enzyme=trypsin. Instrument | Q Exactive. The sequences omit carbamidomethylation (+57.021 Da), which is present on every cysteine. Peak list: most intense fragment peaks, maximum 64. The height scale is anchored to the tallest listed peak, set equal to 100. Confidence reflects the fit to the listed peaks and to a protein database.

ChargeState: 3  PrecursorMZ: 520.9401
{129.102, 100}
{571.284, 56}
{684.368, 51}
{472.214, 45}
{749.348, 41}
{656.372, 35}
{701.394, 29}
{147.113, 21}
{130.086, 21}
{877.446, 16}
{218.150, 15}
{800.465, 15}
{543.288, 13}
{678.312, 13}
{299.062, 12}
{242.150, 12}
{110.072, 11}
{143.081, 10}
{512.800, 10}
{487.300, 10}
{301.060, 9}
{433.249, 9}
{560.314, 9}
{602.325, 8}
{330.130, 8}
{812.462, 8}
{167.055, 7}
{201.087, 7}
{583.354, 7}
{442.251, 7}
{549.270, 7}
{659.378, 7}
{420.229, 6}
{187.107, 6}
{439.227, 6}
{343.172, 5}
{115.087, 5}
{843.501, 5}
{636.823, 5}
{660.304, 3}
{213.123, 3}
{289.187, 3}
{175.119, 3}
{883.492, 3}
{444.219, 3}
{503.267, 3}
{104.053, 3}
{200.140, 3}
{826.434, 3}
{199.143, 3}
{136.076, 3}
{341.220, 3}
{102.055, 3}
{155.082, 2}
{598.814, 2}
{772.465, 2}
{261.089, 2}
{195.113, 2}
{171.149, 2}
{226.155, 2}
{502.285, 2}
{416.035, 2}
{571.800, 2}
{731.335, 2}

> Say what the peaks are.
- 147.113: y1
- 218.150: y2
- 289.187: y3
- 420.229: y4
- 549.270: y5
- 678.312: y6
- 749.348: y7
- 877.446: y8
- 439.227: y8^2
- 343.172: b3
- 472.214: b4
- 571.284: b5
- 684.368: b6
- 812.462: b7
- 883.492: b8
- 442.251: b8^2
- 636.823: b11^2
- 129.102: y1-H2O
- 130.086: y1-NH3
- 200.140: y2-H2O
- 660.304: y6-H2O
- 731.335: y7-H2O
- 433.249: b8-H2O^2
- 444.219: a4
- 543.288: a5
- 656.372: a6
- 115.087: int AA-CO
- 143.081: int AA
- 201.087: int AE
- 261.089: int EM
- 330.130: int AEE
- 102.055: imm. E
- 104.053: imm. M

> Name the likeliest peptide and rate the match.
  RGEEVLKAEEMAAK	0.99

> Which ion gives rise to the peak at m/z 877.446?
The peak at m/z 877.446 is the ion y8, which here means the last 8 residues (KAEEMAAK), charge 1+.

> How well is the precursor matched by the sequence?
The m/z should be 520.9399 in theory, so the error is +0.5 ppm.

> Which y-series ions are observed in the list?
y1, y2, y3, y4, y5, y6, y7 and y8.

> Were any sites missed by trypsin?
2 (after R1 and K7).